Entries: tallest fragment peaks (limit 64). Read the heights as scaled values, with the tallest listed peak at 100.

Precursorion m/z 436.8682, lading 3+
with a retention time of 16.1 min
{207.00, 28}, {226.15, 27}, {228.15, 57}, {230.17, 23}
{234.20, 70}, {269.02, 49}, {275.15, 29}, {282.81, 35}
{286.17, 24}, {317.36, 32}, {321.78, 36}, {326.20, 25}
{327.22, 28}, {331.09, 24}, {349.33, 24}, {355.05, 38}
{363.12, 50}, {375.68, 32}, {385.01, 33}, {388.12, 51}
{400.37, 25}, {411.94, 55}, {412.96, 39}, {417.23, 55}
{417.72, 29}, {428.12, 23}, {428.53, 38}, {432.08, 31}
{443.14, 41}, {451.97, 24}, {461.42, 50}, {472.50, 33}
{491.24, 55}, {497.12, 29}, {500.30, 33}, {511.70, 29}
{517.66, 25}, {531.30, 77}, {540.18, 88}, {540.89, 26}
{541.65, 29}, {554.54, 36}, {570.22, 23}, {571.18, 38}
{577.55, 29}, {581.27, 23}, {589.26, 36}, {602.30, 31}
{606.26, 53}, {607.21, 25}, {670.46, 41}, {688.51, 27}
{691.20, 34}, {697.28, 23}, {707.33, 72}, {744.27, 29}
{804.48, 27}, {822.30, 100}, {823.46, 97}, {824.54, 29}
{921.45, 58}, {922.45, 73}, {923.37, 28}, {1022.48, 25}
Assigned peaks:
234.20,y2
363.12,y3
491.24,y4
606.26,y5
707.33,y6
822.30,y7
411.94,y7²⁺
275.15,y7³⁺
921.45,y8
461.42,y8²⁺
1022.48,y9
511.70,y9²⁺
540.18,y10²⁺
230.17,b3
388.12,b5
602.30,b7
607.21,y5 iso1
ID: GGDGTVDTDKESK - 0.99
Mods: none
Elemental formula: C51H85N15O25
Calculated mass: 1307.5841 Da
Precursor error: -1.0 ppm
Share of listed intensity explained: 35%
Bonds covered: 9 of 12
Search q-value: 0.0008
From protein: Coatomer subunit gamma (At4g34450, Q0WW26)
Position in protein: 541-553
Organism: Arabidopsis thaliana
Order taken from the database: G1-D3, S12-K13

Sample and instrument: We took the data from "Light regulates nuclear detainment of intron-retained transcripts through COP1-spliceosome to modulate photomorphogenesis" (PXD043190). The sample derives from Arabidopsis thaliana. The protein sample was treated with trypsin for digestion. Setup: Orbitrap Fusion, HCD. Fragment masses are of low resolution, good to about 0.5 m/z.